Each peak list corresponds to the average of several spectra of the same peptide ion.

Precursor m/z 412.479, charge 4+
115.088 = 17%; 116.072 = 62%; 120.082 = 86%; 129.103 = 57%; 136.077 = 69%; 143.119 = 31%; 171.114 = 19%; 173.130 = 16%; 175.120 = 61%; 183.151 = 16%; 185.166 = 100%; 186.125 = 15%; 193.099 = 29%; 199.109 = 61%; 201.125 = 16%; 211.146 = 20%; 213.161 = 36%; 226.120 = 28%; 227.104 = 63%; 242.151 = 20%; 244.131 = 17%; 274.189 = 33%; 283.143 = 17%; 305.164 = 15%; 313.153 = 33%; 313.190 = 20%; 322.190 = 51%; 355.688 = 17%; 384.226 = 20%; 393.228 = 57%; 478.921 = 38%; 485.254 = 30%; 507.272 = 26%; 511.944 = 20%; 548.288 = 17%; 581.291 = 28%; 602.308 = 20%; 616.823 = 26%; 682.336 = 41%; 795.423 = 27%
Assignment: VLPELN[+0.9840]GKLTGMAFR (confidence 0.99)
Molecular formula: C74H123N19O21S
Share of listed intensity explained: 53%
Cleavages seen: 8 of 14
Protein's organism: Escherichia coli
Fragment ions: y1 175.120 | y2 322.190 | y3 393.228 | y5 581.291 | y6 682.336 | y7 795.423 | y10^2 548.288 | y13^3 478.921 | b2 213.161 | y2-17 305.164 | a2 185.166 | LP-28 internal 183.151 | GK internal 186.125 | PE-28 internal 199.109 | LP internal 211.146 | PE internal 227.104 | imm F 120.082

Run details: Sample source (organism): Escherichia coli. Fragmentation: HCD.